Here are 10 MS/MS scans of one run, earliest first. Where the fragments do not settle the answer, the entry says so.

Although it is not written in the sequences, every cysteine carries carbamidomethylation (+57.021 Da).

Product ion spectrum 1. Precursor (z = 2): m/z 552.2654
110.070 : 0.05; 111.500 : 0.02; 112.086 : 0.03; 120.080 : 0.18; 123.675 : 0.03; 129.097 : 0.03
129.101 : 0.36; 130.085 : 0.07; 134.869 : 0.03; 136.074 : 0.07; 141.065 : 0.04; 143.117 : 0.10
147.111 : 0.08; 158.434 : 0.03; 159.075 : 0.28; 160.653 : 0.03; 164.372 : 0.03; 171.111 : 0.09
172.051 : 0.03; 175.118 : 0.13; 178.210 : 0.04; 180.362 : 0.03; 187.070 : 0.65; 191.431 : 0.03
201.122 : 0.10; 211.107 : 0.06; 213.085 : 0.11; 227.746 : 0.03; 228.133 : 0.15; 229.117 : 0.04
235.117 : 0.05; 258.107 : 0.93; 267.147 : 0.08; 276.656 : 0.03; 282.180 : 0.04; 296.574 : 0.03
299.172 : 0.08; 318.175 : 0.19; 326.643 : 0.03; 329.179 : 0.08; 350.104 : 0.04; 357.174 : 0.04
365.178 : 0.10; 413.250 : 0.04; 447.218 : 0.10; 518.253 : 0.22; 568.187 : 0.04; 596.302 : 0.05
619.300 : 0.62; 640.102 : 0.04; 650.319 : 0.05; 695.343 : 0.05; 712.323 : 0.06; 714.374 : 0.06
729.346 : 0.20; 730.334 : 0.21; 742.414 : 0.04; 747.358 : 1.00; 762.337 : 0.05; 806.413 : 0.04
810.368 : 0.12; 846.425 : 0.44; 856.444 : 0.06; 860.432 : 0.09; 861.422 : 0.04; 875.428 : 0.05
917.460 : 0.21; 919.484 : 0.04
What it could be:
* DAAVQTAEE(me)R [0.85]
Cleavages seen: 8 of 9 | Order not fixed by the main ion series: D1-A2
Annotation: 112.09 is R-17 immonium, 143.12 is int AV-28, 159.08 is a2, 171.11 is int AV, 175.12 is y1, 187.07 is b2, 228.13 is int VQ, 258.11 is b3, 299.17 is int AVQ, 318.18 is y2, 329.18 is a4, 357.17 is b4, 365.18 is y6-18^2, 447.22 is y3, 518.25 is y4, 619.30 is y5, 729.35 is y6-18, 730.33 is y6-17, 747.36 is y6, 846.43 is y7, 917.46 is y8

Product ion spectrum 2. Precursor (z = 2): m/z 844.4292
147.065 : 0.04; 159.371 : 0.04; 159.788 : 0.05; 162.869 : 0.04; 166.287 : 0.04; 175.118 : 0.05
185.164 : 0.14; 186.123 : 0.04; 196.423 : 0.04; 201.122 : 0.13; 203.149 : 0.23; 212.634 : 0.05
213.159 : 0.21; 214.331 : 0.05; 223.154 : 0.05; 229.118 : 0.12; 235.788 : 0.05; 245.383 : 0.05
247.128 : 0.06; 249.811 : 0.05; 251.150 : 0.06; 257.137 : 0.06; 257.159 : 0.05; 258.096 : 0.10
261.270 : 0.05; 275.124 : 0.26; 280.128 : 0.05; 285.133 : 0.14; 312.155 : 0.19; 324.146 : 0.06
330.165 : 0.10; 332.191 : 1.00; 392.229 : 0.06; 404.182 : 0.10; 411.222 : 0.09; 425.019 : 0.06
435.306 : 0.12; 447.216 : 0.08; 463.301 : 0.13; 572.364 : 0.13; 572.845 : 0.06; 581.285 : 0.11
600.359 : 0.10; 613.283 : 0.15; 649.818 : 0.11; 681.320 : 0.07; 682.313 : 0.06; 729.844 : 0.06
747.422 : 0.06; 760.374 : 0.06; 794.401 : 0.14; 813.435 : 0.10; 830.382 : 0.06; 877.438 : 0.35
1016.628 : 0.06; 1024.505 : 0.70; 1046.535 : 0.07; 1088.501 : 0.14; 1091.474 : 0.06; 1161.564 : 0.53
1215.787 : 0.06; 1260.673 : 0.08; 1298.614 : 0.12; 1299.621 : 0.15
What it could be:
* VLIHHFM(ox)LFSDER(me2) [0.90]
Cleavages seen: 9 of 12 | Order not fixed by the main ion series: V1-L2, I3-H4, F9-S10
Annotation: 185.16 is a2, 186.12 is y1-17, 203.15 is y1, 213.16 is b2, 332.19 is y2, 435.31 is a4, 447.22 is y3, 463.30 is b4, 572.36 is a5, 581.29 is y9-64^2, 600.36 is b5, 613.28 is y9^2, 681.32 is y5, 729.84 is y11-17^2, 747.42 is b6, 794.40 is y6, 877.44 is y7-64, 1024.51 is y8-64, 1088.50 is y8, 1161.56 is y9-64, 1298.61 is y10-64, 1299.62 is y10-64 13C

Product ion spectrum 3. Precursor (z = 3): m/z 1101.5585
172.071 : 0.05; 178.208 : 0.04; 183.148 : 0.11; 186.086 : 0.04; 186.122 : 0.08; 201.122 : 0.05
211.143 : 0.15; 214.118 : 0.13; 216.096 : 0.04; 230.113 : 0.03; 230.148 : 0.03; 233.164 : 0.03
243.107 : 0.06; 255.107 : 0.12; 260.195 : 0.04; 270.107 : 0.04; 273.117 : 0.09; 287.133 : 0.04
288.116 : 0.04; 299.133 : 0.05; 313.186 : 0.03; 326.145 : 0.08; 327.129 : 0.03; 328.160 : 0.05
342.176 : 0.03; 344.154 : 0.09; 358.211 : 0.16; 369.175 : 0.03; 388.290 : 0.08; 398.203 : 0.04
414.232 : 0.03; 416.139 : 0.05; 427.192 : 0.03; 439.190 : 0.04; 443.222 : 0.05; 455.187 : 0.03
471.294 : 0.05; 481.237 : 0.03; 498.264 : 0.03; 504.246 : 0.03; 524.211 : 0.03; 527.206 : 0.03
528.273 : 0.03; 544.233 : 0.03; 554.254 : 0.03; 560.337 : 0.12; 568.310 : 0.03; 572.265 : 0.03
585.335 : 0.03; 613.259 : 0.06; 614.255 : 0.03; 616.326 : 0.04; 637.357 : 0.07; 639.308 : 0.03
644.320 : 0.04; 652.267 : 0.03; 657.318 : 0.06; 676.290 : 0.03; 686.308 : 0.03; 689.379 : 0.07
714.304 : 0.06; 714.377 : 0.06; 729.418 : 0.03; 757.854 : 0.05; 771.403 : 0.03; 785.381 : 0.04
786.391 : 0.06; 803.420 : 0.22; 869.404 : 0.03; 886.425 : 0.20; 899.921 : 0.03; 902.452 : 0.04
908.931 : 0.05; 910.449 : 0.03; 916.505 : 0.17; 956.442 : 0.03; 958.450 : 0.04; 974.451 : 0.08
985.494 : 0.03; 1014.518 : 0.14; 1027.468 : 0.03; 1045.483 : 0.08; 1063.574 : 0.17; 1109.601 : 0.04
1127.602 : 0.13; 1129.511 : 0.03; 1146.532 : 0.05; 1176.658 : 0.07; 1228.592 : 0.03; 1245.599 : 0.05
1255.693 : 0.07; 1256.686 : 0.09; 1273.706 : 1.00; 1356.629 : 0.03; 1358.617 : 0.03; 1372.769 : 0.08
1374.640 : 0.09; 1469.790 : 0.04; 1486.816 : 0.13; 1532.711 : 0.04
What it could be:
* GNTATNATKN(deam)ATVETGANVNVPLFINEGDKIK [0.50]
* GNTATN(deam)ATKNATVETGANVNVPLFINEGDKIK [0.45]
The doubt is over which residue is modified.
Annotation for the leading candidate: 172.07 is b2, 183.15 is int PL-28, 186.09 is int NA, 186.12 is int NV-28, 201.12 is int TV, 211.14 is int PL, 214.12 is int NV, 216.10 is int NT, 230.11 is int TGA, 230.15 is int TK, 243.11 is int GAN, 255.11 is b3-18, 260.20 is y2, 270.11 is int N(deam)AT-18, 273.12 is b3, 287.13 is int NTA, 288.12 is int N(deam)AT, 313.19 is int VNV, 326.15 is b4-18, 327.13 is b4-17, 328.16 is int NVN, 342.18 is int GANV, 344.15 is b4, 358.21 is int PLF, 388.29 is y3, 414.23 is int GDKI, 416.14 is int NEGD, 427.19 is b5-18, 471.29 is int PLFI, 560.34 is y5, 585.34 is int PLFIN, 613.26 is b7-17, 637.36 is y11^2, 689.38 is y6, 714.30 is b8-17, 714.38 is int PLFINE, 757.85 is b16-18^2, 786.39 is y7-17, 803.42 is y7, 899.92 is b19-18^2, 908.93 is b19^2, 916.51 is y8, 956.44 is b10-18, 974.45 is b10, 1027.47 is b11-18, 1045.48 is b11, 1063.57 is y9, 1129.51 is b12-17, 1146.53 is b12, 1176.66 is y10, 1245.60 is b13, 1255.69 is y11-18, 1256.69 is y11-17, 1273.71 is y11, 1356.63 is b14-18, 1372.77 is y12, 1374.64 is b14, 1469.79 is y13-17, 1486.82 is y13, 1532.71 is b16

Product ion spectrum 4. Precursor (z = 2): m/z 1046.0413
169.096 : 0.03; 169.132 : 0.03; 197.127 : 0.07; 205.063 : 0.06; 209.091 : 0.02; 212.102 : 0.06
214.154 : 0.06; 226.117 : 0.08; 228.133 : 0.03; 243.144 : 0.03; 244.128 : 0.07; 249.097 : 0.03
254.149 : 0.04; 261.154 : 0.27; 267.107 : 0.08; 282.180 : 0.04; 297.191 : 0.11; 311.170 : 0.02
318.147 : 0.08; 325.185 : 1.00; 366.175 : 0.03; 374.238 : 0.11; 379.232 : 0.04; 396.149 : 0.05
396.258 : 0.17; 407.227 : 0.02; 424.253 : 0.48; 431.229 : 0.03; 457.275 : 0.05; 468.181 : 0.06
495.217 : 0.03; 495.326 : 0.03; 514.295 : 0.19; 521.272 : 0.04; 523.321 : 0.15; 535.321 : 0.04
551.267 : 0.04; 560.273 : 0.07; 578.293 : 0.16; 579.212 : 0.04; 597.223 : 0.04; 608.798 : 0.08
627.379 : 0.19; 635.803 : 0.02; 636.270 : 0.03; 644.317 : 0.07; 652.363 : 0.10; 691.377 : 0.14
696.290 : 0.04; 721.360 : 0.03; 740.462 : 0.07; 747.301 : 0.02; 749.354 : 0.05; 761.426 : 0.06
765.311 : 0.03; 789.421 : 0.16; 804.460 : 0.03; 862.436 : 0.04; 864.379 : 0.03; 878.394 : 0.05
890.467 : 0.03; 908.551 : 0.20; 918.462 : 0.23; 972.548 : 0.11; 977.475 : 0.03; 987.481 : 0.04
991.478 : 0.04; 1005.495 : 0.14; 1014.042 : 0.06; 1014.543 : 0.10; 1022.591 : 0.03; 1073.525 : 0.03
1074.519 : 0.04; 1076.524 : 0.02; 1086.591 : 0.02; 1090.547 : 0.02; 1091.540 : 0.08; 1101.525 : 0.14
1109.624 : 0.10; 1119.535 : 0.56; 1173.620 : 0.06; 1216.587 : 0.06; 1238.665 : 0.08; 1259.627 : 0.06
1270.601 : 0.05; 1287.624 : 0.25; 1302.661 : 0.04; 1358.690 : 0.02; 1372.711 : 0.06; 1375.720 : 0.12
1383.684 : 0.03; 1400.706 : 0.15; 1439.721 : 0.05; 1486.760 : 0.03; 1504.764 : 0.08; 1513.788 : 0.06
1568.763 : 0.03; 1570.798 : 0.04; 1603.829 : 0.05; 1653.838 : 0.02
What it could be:
* (+26)-LGQVVEHESNPAILGM(ox)INK [0.90]
Cleavages seen: 16 of 18 | Order not fixed by the main ion series: L1-G2, N18-K19
Annotation: 169.10 is int PA, 169.13 is a2, 197.13 is b2, 205.06 is int GM(ox), 212.10 is int NP, 228.13 is int QV, 243.14 is y2-18, 244.13 is y2-17, 249.10 is int EH-18, 261.15 is y2, 267.11 is int EH, 282.18 is int PAI, 297.19 is a3, 318.15 is int LGM(ox), 325.19 is b3, 366.18 is int VEH, 374.24 is y3, 396.15 is int EHE, 396.26 is a4, 407.23 is b4-17, 424.25 is b4, 431.23 is int ILGM(ox), 457.28 is y4-64, 468.18 is int HESN, 495.22 is int VEHE, 495.33 is a5, 514.30 is y5-64, 521.27 is y4, 523.32 is b5, 551.27 is b10-18^2, 560.27 is b10^2, 578.29 is y5, 608.80 is b11^2, 627.38 is y6-64, 635.80 is b12-17^2, 644.32 is b12^2, 652.36 is b6, 691.38 is y6, 740.46 is y7-64, 761.43 is a7, 789.42 is b7, 804.46 is y7, 890.47 is a8, 908.55 is y9-64, 918.46 is b8, 972.55 is y9, 987.48 is b9-18, 1005.50 is b9, 1014.04 is prec-64^2, 1014.54 is prec-64^2 13C, 1022.59 is y10-64, 1086.59 is y10, 1091.54 is a10, 1101.53 is b10-18, 1109.62 is y11-64, 1119.54 is b10, 1173.62 is y11, 1216.59 is b11, 1238.67 is y12-64, 1259.63 is a12, 1270.60 is b12-17, 1287.62 is b12, 1302.66 is y12, 1372.71 is a13, 1375.72 is y13-64, 1383.68 is b13-17, 1400.71 is b13, 1439.72 is y13, 1504.76 is y14-64, 1513.79 is b14, 1568.76 is y14, 1603.83 is y15-64, 1653.84 is b16-64

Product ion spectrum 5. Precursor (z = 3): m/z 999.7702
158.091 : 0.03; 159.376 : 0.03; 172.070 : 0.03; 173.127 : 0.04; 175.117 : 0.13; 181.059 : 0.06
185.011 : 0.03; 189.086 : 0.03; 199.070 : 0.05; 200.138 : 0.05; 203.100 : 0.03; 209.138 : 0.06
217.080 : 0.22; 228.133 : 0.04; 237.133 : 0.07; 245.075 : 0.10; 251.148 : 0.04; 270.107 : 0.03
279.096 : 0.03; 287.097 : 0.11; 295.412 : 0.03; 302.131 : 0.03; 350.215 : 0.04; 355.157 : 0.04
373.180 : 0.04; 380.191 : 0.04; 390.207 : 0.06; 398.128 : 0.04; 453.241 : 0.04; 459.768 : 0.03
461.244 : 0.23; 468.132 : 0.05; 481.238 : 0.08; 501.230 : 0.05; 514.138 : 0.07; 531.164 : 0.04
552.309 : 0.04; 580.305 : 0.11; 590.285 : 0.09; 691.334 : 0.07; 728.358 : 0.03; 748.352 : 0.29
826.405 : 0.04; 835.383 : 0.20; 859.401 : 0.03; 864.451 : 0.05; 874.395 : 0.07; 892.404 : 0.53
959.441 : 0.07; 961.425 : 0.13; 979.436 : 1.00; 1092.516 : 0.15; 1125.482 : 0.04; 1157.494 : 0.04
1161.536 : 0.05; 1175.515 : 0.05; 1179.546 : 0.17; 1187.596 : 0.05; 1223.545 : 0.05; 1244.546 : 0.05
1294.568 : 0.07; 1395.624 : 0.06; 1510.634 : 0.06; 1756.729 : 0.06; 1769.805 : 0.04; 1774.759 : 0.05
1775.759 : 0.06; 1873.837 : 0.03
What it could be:
* DEN(deam)GNITEIHVTYDTDSLSGSGTEASQR [0.50]
* DENGN(deam)ITEIHVTYDTDSLSGSGTEASQR [0.45]
The doubt is over which residue is modified.
Annotation for the leading candidate: 158.09 is y1-17, 172.07 is int GN, 175.12 is y1, 200.14 is int NI-28, 209.14 is int HV-28, 217.08 is a2, 228.13 is int NI, 237.13 is int HV, 245.08 is b2, 251.15 is int IH, 279.10 is int YD, 287.10 is int N(deam)GN, 302.13 is int TEA, 350.22 is int IHV, 373.18 is y3-17, 380.19 is int EIH, 390.21 is y3, 461.24 is y4, 481.24 is int TEIH, 514.14 is b5-17, 531.16 is b5, 590.29 is y5, 691.33 is y6, 748.35 is y7, 835.38 is y8, 874.40 is y9-18, 892.40 is y9, 961.43 is y10-18, 979.44 is y10, 1092.52 is y11, 1125.48 is b21^2, 1161.54 is y12-18, 1179.55 is y12, 1223.55 is b11, 1294.57 is y13, 1395.62 is y14, 1774.76 is y17, 1775.76 is y17 13C, 1873.84 is y18

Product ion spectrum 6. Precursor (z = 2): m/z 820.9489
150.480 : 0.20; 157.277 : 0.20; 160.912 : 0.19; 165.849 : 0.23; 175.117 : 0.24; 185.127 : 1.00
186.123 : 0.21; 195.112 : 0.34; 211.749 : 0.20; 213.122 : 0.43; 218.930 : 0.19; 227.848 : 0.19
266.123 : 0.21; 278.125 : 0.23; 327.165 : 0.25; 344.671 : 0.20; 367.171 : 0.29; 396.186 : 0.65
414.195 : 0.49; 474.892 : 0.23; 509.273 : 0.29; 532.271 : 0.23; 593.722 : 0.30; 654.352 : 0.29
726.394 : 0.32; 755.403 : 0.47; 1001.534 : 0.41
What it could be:
* (ac)-AVNSLLFVTHQLEK [0.40]
Annotation: 185.13 is a2, 195.11 is b2-18, 213.12 is b2, 266.12 is int HQ, 327.17 is b3, 367.17 is int THQ, 396.19 is b4-18, 414.20 is b4, 509.27 is b5-18, 654.35 is y5, 755.40 is y6, 1001.53 is y8

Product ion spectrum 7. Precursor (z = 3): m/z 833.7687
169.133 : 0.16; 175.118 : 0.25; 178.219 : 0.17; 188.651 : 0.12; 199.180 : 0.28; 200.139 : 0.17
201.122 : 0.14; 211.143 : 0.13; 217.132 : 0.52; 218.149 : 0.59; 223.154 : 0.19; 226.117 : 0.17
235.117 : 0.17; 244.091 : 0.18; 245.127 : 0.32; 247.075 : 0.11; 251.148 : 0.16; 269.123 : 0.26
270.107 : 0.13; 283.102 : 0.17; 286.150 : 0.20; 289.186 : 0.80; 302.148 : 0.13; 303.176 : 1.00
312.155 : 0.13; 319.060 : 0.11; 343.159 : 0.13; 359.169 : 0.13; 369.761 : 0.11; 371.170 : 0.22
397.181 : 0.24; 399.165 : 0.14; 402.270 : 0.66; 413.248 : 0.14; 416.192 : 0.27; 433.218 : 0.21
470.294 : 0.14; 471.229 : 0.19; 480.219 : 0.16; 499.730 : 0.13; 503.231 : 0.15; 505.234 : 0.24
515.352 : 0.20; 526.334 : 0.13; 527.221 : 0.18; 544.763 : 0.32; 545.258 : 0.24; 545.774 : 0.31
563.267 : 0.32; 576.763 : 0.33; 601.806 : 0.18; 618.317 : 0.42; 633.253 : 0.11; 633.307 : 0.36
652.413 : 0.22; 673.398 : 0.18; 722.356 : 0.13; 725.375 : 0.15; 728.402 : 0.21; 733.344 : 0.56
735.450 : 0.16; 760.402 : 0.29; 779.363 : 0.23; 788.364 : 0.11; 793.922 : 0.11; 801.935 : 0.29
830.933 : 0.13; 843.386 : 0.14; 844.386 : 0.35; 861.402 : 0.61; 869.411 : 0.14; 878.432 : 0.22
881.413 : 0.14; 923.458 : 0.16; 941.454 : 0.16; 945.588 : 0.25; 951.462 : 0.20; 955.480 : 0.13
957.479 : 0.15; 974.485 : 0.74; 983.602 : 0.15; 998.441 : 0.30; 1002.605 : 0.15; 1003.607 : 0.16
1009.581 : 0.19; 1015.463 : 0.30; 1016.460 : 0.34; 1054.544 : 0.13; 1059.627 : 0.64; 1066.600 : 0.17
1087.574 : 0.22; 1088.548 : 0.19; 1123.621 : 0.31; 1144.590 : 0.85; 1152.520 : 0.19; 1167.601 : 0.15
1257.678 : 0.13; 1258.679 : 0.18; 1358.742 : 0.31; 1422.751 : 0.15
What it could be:
* IIKDQN(deam)GNASSIIGIIQDISDQR [0.75]
* IIKDQNGN(deam)ASSIIGIIQDISDQR [0.15]
Annotation for the leading candidate: 169.13 is b3-18^2, 175.12 is y1, 199.18 is a2, 286.15 is y2-17, 303.18 is y2, 470.29 is b4, 505.23 is y4, 618.32 is y5, 733.34 is y6, 843.39 is y7-18, 861.40 is y7, 955.48 is b9, 974.49 is y8, 1087.57 is y9, 1144.59 is y10, 1257.68 is y11, 1258.68 is y11 13C

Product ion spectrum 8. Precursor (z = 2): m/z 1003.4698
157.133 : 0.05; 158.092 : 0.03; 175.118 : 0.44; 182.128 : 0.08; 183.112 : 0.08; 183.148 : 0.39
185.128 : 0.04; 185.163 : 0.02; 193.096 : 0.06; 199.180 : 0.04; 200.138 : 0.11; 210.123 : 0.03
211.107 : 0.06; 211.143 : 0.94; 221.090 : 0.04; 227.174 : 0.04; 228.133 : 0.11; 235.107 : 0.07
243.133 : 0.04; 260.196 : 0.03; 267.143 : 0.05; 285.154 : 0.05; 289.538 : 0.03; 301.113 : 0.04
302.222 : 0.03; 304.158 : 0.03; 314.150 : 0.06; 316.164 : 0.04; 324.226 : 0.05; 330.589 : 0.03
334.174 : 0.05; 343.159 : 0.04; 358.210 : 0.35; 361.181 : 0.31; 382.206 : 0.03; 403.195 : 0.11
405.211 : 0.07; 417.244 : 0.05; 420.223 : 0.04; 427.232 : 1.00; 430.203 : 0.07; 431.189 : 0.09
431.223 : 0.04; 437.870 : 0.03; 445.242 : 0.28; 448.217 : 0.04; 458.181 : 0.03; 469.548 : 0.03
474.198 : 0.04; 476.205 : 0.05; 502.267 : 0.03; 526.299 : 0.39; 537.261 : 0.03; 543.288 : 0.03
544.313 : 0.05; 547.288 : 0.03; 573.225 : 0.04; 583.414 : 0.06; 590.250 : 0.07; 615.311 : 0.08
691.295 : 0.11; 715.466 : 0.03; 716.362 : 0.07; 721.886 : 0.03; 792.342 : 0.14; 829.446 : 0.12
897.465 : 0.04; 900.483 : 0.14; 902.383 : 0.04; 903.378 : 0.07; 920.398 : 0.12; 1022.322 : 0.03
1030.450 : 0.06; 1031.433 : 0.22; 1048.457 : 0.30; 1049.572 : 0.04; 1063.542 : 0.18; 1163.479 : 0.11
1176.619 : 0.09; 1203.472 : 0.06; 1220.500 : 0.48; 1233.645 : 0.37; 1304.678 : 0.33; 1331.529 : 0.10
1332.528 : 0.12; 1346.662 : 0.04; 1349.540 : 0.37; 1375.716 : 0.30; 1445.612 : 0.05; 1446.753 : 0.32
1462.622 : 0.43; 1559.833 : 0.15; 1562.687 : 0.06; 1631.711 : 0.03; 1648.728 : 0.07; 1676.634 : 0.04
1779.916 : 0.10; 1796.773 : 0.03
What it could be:
* (+26)-IAFSVIEGDQQTTNDADR [0.90]
Cleavages seen: 15 of 17 | Order not fixed by the main ion series: I1-A2, A16-D17
Annotation: 158.09 is y1-17, 175.12 is y1, 183.15 is a2, 211.14 is b2, 235.11 is int FS, 243.13 is int IE, 301.11 is int GDQ, 316.16 is int FSV-18, 334.17 is int FSV, 358.21 is b3, 361.18 is y3, 405.21 is int AFSV, 417.24 is a4, 427.23 is b4-18, 445.24 is b4, 476.21 is y4, 526.30 is b5-18, 544.31 is b5, 573.23 is y5-17, 590.25 is y5, 691.30 is y6, 792.34 is y7, 902.38 is y8-18, 903.38 is y8-17, 920.40 is y8, 1030.45 is y9-18, 1031.43 is y9-17, 1048.46 is y9, 1163.48 is y10, 1203.47 is y11-17, 1220.50 is y11, 1331.53 is y12-18, 1332.53 is y12-17, 1349.54 is y12, 1445.61 is y13-17, 1462.62 is y13, 1631.71 is y15-17, 1648.73 is y15

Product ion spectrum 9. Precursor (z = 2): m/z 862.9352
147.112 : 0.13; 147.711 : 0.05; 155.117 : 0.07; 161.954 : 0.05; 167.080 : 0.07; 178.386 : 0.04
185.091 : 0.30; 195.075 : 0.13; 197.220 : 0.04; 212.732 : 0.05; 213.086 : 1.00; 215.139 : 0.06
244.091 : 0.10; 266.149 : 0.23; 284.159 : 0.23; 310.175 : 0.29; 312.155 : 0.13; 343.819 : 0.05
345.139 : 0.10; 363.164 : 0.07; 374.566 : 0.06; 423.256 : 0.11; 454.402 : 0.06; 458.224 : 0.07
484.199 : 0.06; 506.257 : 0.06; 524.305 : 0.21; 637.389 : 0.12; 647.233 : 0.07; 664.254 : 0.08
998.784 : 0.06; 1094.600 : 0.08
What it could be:
* (+26)-EGVDGFTNEIITLYK [0.85]
Cleavages seen: 9 of 14 | Order not fixed by the main ion series: E1-G2, D4-G5, T7-I10
Annotation: 147.11 is y1, 185.09 is a2, 195.08 is b2-18, 213.09 is b2, 215.14 is int IT, 244.09 is int NE, 284.16 is a3, 310.18 is y2, 312.16 is b3, 345.14 is int TNE, 363.16 is int FTN, 423.26 is y3, 458.22 is int TNEI, 484.20 is b5, 524.31 is y4, 637.39 is y5, 1094.60 is y9

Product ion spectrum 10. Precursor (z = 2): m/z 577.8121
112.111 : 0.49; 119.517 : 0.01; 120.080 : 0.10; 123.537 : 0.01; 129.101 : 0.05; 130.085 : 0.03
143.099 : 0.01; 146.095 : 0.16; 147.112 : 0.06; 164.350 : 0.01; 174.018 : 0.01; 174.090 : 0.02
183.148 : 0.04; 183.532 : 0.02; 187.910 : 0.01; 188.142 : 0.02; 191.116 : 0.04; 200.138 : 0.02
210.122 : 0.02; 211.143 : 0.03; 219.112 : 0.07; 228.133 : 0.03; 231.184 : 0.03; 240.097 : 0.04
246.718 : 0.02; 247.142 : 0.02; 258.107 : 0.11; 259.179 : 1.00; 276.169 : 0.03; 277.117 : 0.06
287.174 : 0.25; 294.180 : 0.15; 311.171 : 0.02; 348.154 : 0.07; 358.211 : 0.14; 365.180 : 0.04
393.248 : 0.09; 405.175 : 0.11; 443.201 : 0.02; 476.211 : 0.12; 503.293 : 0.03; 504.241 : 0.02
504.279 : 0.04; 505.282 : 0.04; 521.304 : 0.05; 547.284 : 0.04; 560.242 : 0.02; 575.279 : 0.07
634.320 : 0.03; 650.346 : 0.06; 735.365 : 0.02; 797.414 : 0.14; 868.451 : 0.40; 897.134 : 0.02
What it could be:
* (+26)-FLAFEQVFK [0.90]
Cleavages seen: 8 of 8 | Order not fixed by the main ion series: none
Annotation: 120.08 is F immonium, 129.10 is y1-18, 130.09 is y1-17, 146.10 is a1, 147.11 is y1, 174.09 is b1, 191.12 is int AF-28, 200.14 is int QV-28, 219.11 is int AF, 228.13 is int QV, 240.10 is int EQ-18, 247.14 is int VF, 258.11 is int EQ, 259.18 is a2, 276.17 is y2-18, 277.12 is int FE, 287.17 is b2, 294.18 is y2, 348.15 is int AFE, 358.21 is b3, 393.25 is y3, 405.18 is int FEQ, 476.21 is int AFEQ, 503.29 is y4-18, 504.24 is int FEQV, 504.28 is y4-17, 505.28 is b4, 521.30 is y4, 634.32 is b5, 650.35 is y5, 797.41 is y6, 868.45 is y7

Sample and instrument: Material from Flavobacterium johnsoniae UW101 was analysed. Sample details: strain: UW101; material: soluble fraction; extract: SDS-PAGE gel bands, trypsin digest. The protease here was trypsin. Source instrument: Orbitrap Fusion Lumos.